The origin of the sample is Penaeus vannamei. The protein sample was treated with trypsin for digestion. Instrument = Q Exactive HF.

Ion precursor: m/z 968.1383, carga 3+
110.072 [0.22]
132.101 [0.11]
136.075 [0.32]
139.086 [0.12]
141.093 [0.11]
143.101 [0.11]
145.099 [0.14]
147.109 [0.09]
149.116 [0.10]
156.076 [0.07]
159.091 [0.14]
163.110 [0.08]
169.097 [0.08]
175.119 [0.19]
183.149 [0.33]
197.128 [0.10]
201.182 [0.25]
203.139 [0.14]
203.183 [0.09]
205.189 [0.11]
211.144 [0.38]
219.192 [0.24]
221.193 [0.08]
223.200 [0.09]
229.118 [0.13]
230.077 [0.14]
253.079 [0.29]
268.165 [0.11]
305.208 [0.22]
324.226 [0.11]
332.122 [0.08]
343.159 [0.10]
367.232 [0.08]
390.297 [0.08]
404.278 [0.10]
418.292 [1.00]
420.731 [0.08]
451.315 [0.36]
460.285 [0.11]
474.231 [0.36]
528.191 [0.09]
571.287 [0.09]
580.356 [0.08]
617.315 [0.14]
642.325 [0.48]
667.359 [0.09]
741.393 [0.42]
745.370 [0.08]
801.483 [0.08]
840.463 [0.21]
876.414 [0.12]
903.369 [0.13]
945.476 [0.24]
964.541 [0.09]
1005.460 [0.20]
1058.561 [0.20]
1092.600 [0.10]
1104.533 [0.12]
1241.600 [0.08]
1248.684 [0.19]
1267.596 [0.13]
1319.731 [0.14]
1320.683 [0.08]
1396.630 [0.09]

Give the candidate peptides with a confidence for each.
[iTRAQ8plex]-LPEEGDLFDSVEYVEMQREEAL 0.99

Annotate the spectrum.
* 132.101 = y1
* 203.139 = y2
* 617.315 = y5
* 745.370 = y6
* 876.414 = y7
* 1005.460 = y8
* 1104.533 = y9
* 1267.596 = y10
* 1396.630 = y11
* 418.292 = b1
* 945.476 = b6
* 1058.561 = b7
* 1320.683 = b9
* 390.297 = a1
* 528.191 = PEEGD internal
* 136.075 = imm. Y
* 305.208 = intact tag

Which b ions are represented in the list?
b1, b6, b7 and b9.

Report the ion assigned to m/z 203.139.
Identity of m/z 203.139: y2 - the last 2 residues (AL), charge 1+.

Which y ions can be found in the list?
y1, y2, y5, y6, y7, y8, y9, y10 and y11.